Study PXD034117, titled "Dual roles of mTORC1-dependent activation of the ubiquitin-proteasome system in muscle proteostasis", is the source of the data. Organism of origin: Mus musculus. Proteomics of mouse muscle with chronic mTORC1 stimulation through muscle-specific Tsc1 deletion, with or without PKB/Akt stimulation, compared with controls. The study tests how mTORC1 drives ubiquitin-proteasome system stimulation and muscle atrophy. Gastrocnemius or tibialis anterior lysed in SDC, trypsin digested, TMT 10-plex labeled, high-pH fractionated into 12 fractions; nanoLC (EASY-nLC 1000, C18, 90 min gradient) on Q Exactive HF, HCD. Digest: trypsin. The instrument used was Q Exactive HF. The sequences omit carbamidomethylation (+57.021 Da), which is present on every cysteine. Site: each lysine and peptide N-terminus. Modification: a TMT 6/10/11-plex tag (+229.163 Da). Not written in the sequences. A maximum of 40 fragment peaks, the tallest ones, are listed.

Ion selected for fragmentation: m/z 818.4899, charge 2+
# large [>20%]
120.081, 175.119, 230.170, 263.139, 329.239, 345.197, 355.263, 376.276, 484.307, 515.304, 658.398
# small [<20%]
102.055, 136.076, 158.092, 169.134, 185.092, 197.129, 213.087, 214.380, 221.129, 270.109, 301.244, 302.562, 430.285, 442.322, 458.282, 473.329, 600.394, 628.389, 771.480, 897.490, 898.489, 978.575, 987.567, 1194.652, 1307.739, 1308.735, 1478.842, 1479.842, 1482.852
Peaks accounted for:
175.119  y(1) +R
978.575  y(8)
1194.652  y(10) +SE
1307.739  y(11) +L
329.239  b(1) +V
442.322  b(2) +L
658.398  b(4) +SE
771.480  b(5) +I
158.092  y(1)-NH3
987.567  b(7)-H2O
301.244  a(1)
102.055  E immonium
120.081  F immonium
230.170  cleaved tag
1308.735  y(11) isotope
Best match: VLSEIFSPVLFR (90%)
Formula: C76[13C]4H127N16[15N]O19
Explained intensity: 45%
Cleavages seen: 5 of 11
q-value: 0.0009
Protein: Phosphatidylinositol 3-kinase regulatory subunit alpha (Pik3r1, P26450)
Residues: 263-274